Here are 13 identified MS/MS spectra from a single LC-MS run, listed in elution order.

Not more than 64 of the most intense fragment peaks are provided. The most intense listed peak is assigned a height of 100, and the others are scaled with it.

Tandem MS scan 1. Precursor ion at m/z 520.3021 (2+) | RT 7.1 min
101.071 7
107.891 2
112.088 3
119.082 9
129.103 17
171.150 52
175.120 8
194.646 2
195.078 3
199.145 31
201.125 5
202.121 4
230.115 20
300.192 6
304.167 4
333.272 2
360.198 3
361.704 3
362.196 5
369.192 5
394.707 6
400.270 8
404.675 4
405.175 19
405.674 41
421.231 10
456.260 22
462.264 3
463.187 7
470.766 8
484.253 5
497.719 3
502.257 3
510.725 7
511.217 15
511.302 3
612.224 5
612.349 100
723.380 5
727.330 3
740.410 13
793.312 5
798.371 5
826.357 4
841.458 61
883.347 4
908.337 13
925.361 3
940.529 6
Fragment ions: y(3) = 400.270 | y(5) = 612.349 | y(6) = 740.410 | y(7) = 841.458 | y(7) 2+ = 421.231 | y(8) = 940.529 | y(8) 2+ = 470.766 | b(2) = 199.145 | b(3) = 300.192 | y(1)-H2O = 129.103 | y(6)-NH3 = 723.380 | y(6)-H2O 2+ = 361.704 | y(6)-NH3 2+ = 362.196 | a(2) = 171.150 | VT internal = 201.125 | TQ-CO internal = 202.121 | TQ internal = 230.115 | PDR internal = 369.192 | immonium Q = 101.071 | immonium R-NH3 = 112.088
Proposed peptide: VVTQPDRPK
Conf.: almost certain, 99%
Other possibilities: nothing close
PTMs: none; Precursor neutral mass: 1038.590 Da; Specificity: one end was not made by the enzyme

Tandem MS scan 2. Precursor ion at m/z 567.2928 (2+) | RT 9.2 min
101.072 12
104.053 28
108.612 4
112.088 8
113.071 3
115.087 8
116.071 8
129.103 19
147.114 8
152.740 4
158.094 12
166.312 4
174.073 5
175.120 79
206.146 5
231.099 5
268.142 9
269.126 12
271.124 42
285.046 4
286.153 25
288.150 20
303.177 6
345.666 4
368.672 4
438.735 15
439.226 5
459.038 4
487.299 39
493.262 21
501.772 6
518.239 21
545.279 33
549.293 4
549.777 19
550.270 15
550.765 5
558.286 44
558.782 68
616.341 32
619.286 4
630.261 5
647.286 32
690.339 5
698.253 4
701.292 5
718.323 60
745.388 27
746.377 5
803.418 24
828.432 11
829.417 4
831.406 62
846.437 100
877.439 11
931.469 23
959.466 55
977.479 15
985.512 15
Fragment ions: y(1) = 175.120 | y(2) = 303.177 | y(4) = 487.299 | y(5) = 616.341 | y(6) = 745.388 | y(7) = 846.437 | y(8) 2+ = 501.772 | b(2) = 288.150 | b(4) = 518.239 | b(5) = 647.286 | b(6) = 718.323 | b(7) = 831.406 | b(8) = 959.466 | y(1)-NH3 = 158.094 | y(2)-NH3 = 286.153 | y(7)-H2O = 828.432 | y(7)-NH3 = 829.417 | y(8)-NH3 = 985.512 | y(8)-NH3 2+ = 493.262 | b(2)-NH3 = 271.124 | b(5)-NH3 = 630.261 | b(6)-NH3 = 701.292 | a(5) = 619.286 | a(8) = 931.469 | p-H2O 2+ = 558.286 | p-NH3 2+ = 558.782 | TE internal = 231.099 | immonium Q = 101.072 | immonium M = 104.053 | immonium R-NH3 = 112.088
Proposed peptide: MRTEEAIQR
Conf.: almost certain, 99%
Other possibilities: nothing close
PTMs: none; Precursor neutral mass: 1132.571 Da; Specificity: one end was not made by the enzyme

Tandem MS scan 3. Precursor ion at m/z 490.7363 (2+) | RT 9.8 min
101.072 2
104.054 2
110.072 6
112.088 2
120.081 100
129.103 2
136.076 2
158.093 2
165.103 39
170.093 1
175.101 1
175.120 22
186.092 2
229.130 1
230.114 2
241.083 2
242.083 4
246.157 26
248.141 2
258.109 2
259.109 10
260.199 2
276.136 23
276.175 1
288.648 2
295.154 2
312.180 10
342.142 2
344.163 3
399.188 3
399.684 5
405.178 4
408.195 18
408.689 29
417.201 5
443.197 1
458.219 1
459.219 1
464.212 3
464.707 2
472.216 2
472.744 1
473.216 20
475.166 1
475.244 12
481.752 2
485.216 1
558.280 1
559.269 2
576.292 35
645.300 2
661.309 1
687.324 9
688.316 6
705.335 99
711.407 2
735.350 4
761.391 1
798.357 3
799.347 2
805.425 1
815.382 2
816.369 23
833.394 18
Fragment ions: y(1) = 175.120 | y(2) = 312.180 | y(3) = 475.244 | y(4) = 576.292 | y(4) 2+ = 288.648 | y(5) = 705.335 | y(6) = 833.394 | y(6) 2+ = 417.201 | b(2) = 276.136 | b(3) = 405.178 | y(1)-NH3 = 158.093 | y(2)-NH3 = 295.154 | y(3)-NH3 = 458.219 | y(4)-H2O = 558.280 | y(4)-NH3 = 559.269 | y(5)-H2O = 687.324 | y(5)-H2O 2+ = 344.163 | y(6)-H2O = 815.382 | y(6)-NH3 = 816.369 | y(6)-H2O 2+ = 408.195 | y(6)-NH3 2+ = 408.689 | b(2)-NH3 = 259.109 | a(2) = 248.141 | QE-CO internal = 230.114 | QE internal = 258.109 | immonium Q = 101.072 | immonium H = 110.072 | immonium R-NH3 = 112.088 | immonium F = 120.081 | immonium Y = 136.076
Proposed peptide: FQETYHR
Conf.: almost certain, 99%
Other possibilities: nothing close
PTMs: none; Precursor neutral mass: 979.458 Da; Specificity: one end was not made by the enzyme

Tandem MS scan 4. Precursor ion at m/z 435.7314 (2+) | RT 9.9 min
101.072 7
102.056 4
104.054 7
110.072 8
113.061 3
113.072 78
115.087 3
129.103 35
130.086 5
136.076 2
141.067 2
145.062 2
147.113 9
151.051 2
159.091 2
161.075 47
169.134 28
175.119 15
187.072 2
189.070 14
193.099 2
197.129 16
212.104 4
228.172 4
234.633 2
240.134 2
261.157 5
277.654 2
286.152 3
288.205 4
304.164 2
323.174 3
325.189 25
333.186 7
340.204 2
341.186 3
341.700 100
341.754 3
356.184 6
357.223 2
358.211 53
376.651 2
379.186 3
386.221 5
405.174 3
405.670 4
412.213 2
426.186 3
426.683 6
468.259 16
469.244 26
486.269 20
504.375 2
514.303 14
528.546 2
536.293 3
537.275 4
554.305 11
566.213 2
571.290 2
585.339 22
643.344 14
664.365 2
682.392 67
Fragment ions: y(1) = 147.113 | y(2) = 261.157 | y(3) = 358.211 | y(4) = 486.269 | y(5) = 585.339 | y(6) = 682.392 | y(6) 2+ = 341.700 | b(2) = 189.070 | y(1)-H2O = 129.103 | y(1)-NH3 = 130.086 | y(3)-NH3 = 341.186 | y(4)-H2O = 468.259 | y(4)-NH3 = 469.244 | y(6)-NH3 2+ = 333.186 | a(2) = 161.075 | PV-CO internal = 169.134 | PV internal = 197.129 | PN internal = 212.104 | PVQ internal = 325.189 | immonium Q = 101.072 | immonium M = 104.054
Proposed peptide: GMPVQPNK
Conf.: almost certain, 99%
Other possibilities: nothing close
PTMs: none; Precursor neutral mass: 869.448 Da; Specificity: one end was not made by the enzyme

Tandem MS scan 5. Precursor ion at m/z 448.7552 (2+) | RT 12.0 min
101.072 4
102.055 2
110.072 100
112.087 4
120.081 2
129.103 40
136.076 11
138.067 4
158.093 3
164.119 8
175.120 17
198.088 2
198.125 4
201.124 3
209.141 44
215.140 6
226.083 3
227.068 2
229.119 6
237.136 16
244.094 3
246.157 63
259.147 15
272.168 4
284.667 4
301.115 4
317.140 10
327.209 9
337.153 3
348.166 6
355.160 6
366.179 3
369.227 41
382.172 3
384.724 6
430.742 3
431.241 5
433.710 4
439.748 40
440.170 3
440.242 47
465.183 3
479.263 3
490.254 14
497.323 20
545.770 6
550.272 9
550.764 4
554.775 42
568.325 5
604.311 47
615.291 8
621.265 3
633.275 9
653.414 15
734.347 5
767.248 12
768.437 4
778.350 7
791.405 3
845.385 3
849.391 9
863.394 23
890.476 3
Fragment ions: y(1) = 175.120 | y(3) = 369.227 | y(4) = 497.323 | y(6) = 653.414 | y(6) 2+ = 327.209 | y(7) = 768.437 | y(7) 2+ = 384.724 | b(2) = 244.094 | b(3) = 301.115 | y(1)-NH3 = 158.093 | b(2)-H2O = 226.083 | b(2)-NH3 = 227.068 | b(4)-H2O = 382.172 | a(1) = 101.072 | p-H2O 2+ = 439.748 | p-NH3 2+ = 440.242 | immonium R-NH3 = 112.087
Proposed peptide: QDGVKPPR
Conf.: almost certain, 99%
Other possibilities: nothing close
PTMs: none; Precursor neutral mass: 895.496 Da; Specificity: one end was not made by the enzyme

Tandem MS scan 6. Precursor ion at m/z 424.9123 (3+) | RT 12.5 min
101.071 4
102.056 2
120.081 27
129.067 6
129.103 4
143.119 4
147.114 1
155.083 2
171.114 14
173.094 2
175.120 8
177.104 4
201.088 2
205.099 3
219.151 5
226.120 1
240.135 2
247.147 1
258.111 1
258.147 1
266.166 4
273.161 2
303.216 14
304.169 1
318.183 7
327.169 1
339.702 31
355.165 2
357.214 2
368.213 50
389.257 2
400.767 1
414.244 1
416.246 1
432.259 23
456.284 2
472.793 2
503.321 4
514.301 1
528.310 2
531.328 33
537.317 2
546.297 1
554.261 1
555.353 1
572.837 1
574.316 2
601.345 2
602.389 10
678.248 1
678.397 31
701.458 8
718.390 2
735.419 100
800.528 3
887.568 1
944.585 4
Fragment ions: y(1) = 147.114 | y(4) = 503.321 | y(5) = 602.389 | y(6) = 701.458 | y(7) = 800.528 | y(7) 2+ = 400.767 | y(8) = 887.568 | y(9) = 944.585 | y(9) 2+ = 472.793 | y(10) 2+ = 537.317 | y(11) 2+ = 572.837 | y(12) 2+ = 601.345 | b(2) = 129.067 | y(1)-H2O = 129.103 | y(10)-H2O 2+ = 528.310 | b(7)-H2O = 554.261 | a(2) = 101.071 | immonium E = 102.056
Proposed peptide: AGAEGSVVVEKVK
Conf.: highly likely, 90%
Other possibilities: nothing close
PTMs: none; Precursor neutral mass: 1271.715 Da; Specificity: one end was not made by the enzyme

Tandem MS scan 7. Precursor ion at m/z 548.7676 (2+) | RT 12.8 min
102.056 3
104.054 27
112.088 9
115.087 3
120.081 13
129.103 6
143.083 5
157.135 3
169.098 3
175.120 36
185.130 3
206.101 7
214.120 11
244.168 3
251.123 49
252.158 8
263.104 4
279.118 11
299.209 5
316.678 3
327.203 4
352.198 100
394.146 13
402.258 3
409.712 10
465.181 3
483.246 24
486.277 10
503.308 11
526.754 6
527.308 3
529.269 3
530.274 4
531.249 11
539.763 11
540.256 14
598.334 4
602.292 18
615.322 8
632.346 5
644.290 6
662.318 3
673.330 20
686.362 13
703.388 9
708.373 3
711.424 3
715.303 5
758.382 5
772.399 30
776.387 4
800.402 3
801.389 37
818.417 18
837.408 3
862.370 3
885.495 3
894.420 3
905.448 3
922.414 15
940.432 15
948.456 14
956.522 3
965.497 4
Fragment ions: y(1) = 175.120 | y(3) = 402.258 | y(4) = 503.308 | y(4) 2+ = 252.158 | y(5) = 632.346 | y(5) 2+ = 316.678 | y(6) = 703.388 | y(6) 2+ = 352.198 | y(7) = 818.417 | y(7) 2+ = 409.712 | y(8) 2+ = 483.246 | b(2) = 279.118 | b(3) = 394.146 | b(4) = 465.181 | b(8) = 922.414 | y(4)-NH3 = 486.277 | y(5)-NH3 = 615.322 | y(6)-NH3 = 686.362 | y(7)-H2O = 800.402 | y(7)-NH3 = 801.389 | y(8)-NH3 = 948.456 | a(2) = 251.123 | a(8) = 894.420 | p-H2O 2+ = 539.763 | p-NH3 2+ = 540.256 | FD internal = 263.104 | immonium E = 102.056 | immonium M = 104.054 | immonium R-NH3 = 112.088 | immonium F = 120.081
Proposed peptide: MFDAETARR
Conf.: almost certain, 99%
Other possibilities: nothing close
PTMs: none; Precursor neutral mass: 1095.521 Da; Specificity: one end was not made by the enzyme

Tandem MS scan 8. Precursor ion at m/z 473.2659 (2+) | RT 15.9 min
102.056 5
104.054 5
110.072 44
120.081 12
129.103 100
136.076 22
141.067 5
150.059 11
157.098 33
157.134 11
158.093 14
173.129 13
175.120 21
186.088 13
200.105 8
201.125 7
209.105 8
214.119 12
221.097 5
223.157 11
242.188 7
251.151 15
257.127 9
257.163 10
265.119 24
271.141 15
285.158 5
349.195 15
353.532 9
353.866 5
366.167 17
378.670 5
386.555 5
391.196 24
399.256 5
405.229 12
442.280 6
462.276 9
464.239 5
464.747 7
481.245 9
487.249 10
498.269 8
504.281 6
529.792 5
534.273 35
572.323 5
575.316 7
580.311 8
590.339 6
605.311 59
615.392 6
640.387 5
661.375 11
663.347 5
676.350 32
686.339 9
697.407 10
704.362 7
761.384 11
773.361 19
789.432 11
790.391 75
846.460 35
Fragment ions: y(1) = 150.059 | y(2) = 221.097 | y(3) = 349.195 | y(4) = 462.276 | y(5) = 590.339 | y(6) = 661.375 | y(8) = 789.432 | y(9) = 846.460 | b(2) = 157.098 | b(3) = 214.119 | b(4) = 285.158 | b(7)-NH3 = 580.311 | a(2) = 129.103 | a(4) = 257.163 | p-NH3 2+ = 464.747 | GGA internal = 186.088 | GAA internal = 200.105 | GGAA internal = 257.127 | AAQ internal = 271.141 | immonium M = 104.054
Proposed peptide: VGGAAQIKAM
Conf.: almost certain, 99%
Other possibilities: nothing close
PTMs: none; Precursor neutral mass: 944.517 Da; Specificity: one end was not made by the enzyme

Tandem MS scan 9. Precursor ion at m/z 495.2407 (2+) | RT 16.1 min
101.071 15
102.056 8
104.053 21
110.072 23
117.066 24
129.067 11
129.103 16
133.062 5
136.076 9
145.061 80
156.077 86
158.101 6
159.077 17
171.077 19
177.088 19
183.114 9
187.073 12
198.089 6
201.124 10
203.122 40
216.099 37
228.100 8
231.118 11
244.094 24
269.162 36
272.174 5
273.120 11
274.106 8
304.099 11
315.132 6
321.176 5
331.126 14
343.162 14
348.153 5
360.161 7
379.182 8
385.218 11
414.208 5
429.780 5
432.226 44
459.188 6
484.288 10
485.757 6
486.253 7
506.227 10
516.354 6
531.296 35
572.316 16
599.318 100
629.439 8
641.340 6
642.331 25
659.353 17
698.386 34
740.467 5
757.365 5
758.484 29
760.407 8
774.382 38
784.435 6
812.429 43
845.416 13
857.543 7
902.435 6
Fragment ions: y(1) = 156.077 | y(2) = 269.162 | y(3) = 432.226 | y(4) = 531.296 | y(5) = 659.353 | y(6) = 774.382 | y(7) = 845.416 | y(8) = 902.435 | b(2) = 145.061 | b(3) = 216.099 | b(4) = 331.126 | b(5) = 459.188 | y(5)-NH3 = 642.331 | y(6)-NH3 2+ = 379.182 | y(7)-H2O 2+ = 414.208 | b(3)-H2O = 198.089 | a(2) = 117.066 | GA internal = 129.067 | AD-CO internal = 159.077 | AD internal = 187.073 | DQ internal = 244.094 | ADQ internal = 315.132 | DQV internal = 343.162 | DQVY internal = 506.227 | immonium Q = 101.071 | immonium H = 110.072 | immonium Y = 136.076
Proposed peptide: SGADQVYLH
Conf.: almost certain, 99%
Other possibilities: nothing close
PTMs: none; Precursor neutral mass: 988.467 Da; Specificity: one end was not made by the enzyme

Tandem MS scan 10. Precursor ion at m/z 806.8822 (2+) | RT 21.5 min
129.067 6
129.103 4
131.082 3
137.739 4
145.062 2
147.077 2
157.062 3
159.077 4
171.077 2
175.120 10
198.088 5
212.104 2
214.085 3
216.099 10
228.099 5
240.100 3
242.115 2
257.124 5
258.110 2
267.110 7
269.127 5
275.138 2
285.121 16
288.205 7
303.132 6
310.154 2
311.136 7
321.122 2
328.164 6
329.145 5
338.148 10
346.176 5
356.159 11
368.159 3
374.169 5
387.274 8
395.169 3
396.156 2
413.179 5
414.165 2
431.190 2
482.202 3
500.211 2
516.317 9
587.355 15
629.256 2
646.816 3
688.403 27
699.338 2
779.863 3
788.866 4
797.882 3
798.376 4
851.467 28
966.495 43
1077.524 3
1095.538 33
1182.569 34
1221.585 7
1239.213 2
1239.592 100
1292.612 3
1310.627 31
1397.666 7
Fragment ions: y(1) = 175.120 | y(2) = 288.205 | y(3) = 387.274 | y(4) = 516.317 | y(5) = 587.355 | y(6) = 688.403 | y(7) = 851.467 | y(8) = 966.495 | y(9) = 1095.538 | y(10) = 1182.569 | y(11) = 1239.592 | y(12) = 1310.627 | y(13) = 1397.666 | y(13) 2+ = 699.338 | b(2) = 129.067 | b(3) = 216.099 | b(4) = 303.132 | b(5) = 374.169 | b(6) = 431.190 | y(9)-H2O = 1077.524 | y(11)-H2O = 1221.585 | y(12)-H2O = 1292.612 | y(12)-H2O 2+ = 646.816 | b(3)-H2O = 198.088 | b(4)-H2O = 285.121 | b(5)-H2O = 356.159 | b(6)-H2O = 413.179 | b(7)-H2O = 500.211 | b(8)-H2O = 629.256 | a(4) = 275.138 | a(5) = 346.176 | p-H2O 2+ = 797.882 | SA-CO internal = 131.082 | GS internal = 145.062 | SA internal = 159.077
Proposed peptide: AGSSAGSEDYTAEVIR
Conf.: almost certain, 99%
Other possibilities: nothing close
PTMs: none; Precursor neutral mass: 1611.750 Da; Specificity: one end was not made by the enzyme

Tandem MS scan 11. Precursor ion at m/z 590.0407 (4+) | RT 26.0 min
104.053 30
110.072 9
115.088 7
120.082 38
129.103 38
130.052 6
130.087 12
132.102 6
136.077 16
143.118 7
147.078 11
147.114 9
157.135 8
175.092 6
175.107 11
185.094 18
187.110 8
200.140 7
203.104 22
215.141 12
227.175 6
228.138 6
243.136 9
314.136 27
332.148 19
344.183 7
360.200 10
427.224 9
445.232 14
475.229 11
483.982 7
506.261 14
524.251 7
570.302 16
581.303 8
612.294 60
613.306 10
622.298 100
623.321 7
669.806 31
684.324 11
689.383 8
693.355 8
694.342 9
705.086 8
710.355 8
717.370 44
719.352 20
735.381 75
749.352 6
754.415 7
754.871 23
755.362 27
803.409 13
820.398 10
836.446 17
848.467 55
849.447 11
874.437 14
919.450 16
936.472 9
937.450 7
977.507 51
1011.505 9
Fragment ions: y(6) = 803.409 | y(7) = 874.437 | y(8) = 1011.505 | y(8) 2+ = 506.261 | y(10) 2+ = 612.294 | y(11) 2+ = 669.806 | y(12) 2+ = 719.352 | y(13) 2+ = 754.871 | b(2) = 228.138 | b(5) = 570.302 | b(6) = 717.370 | b(8) = 919.450 | y(3)-NH3 2+ = 187.110 | a(2) = 200.140 | immonium M = 104.053 | immonium H = 110.072 | immonium F = 120.082 | immonium Y = 136.077
Proposed peptide: NIRDAFMAVDPDHASYYKSR picked at isotope +1
Conf.: almost certain, 99%
Other possibilities: nothing close
PTMs: none; Precursor neutral mass: 2356.134 Da (M+1 peak)

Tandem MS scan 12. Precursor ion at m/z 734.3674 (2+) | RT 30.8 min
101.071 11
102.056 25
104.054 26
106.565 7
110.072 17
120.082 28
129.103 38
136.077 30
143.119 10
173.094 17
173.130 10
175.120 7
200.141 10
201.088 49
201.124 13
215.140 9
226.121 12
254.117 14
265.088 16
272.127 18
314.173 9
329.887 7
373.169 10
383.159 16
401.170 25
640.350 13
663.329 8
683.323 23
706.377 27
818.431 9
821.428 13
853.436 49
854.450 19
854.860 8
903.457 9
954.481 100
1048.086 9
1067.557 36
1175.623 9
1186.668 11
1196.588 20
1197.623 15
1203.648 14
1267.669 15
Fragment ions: y(2) = 265.088 | y(5) = 683.323 | y(7) = 853.436 | y(8) = 954.481 | y(9) = 1067.557 | b(2) = 201.088 | b(3) = 272.127 | b(4) = 401.170 | b(11) = 1203.648 | b(3)-H2O = 254.117 | b(4)-H2O = 383.159 | a(1) = 102.056 | a(2) = 173.094 | IT internal = 215.140 | AEI internal = 314.173 | immonium M = 104.054 | immonium Y = 136.077
Proposed peptide: EAAEITGIRYVMD
Conf.: almost certain, 99%
Other possibilities: nothing close
PTMs: none; Precursor neutral mass: 1466.720 Da; Specificity: one end was not made by the enzyme

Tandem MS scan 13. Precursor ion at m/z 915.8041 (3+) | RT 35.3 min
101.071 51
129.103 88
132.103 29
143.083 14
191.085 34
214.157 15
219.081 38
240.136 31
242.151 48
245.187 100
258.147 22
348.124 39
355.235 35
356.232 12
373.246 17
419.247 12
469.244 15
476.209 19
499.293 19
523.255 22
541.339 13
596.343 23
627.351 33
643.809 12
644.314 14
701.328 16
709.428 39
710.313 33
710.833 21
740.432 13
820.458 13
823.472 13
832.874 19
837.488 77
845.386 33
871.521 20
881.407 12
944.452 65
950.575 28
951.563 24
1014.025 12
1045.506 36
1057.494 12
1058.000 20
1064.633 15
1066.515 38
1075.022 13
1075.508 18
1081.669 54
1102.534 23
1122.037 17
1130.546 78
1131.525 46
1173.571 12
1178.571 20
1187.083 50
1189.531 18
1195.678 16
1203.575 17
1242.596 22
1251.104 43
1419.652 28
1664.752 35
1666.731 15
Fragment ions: y(1) = 132.103 | y(2) = 245.187 | y(3) = 373.246 | y(7) = 871.521 | y(9) = 1081.669 | y(9) 2+ = 541.339 | b(2) = 219.081 | b(3) = 348.124 | b(8) = 845.386 | b(9) = 944.452 | b(10) = 1045.506 | b(10) 2+ = 523.255 | b(11) = 1102.534 | b(12) = 1203.575 | b(14) = 1419.652 | b(16) = 1664.752 | b(16) 2+ = 832.874 | b(17) 2+ = 881.407 | b(20) 2+ = 1066.515 | b(21) 2+ = 1130.546 | b(22) 2+ = 1187.083 | b(23) 2+ = 1251.104 | y(3)-H2O = 355.235 | y(9)-NH3 = 1064.633 | b(13)-H2O 2+ = 643.809 | b(14)-H2O 2+ = 701.328 | b(20)-H2O 2+ = 1057.494 | b(20)-NH3 2+ = 1058.000 | b(21)-NH3 2+ = 1122.037 | b(22)-NH3 2+ = 1178.571 | b(23)-NH3 2+ = 1242.596 | a(2) = 191.085 | QL-CO internal = 214.157 | EK-H2O internal = 240.136 | QL internal = 242.151 | EK internal = 258.147 | PGTNV internal = 469.244 | IKEQ internal = 499.293 | PIKEQ internal = 596.343 | PIKEQL internal = 709.428 | immonium Q = 101.071 | b(13)-H2O 2+ isotope = 644.314
Proposed peptide: SMEKPGTNVTGTTDMNPIKEQLQLL
Conf.: almost certain, 99%
Other possibilities: nothing close
PTMs: none; Precursor neutral mass: 2744.390 Da; Specificity: one end was not made by the enzyme

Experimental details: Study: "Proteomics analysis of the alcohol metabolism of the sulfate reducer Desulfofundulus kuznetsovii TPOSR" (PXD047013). In terms of species, the sample is from Desulfofundulus sp. TPOSR. Conditions of this sample: strain: TPOSR (DSM 110707); genome: GCF_011393055.1; material: cells; treatment: methanol (20 mM) as electron donor; time: mid-exponential phase. Protein cleavage by trypsin. Measured on Orbitrap Exploris 480 (HCD).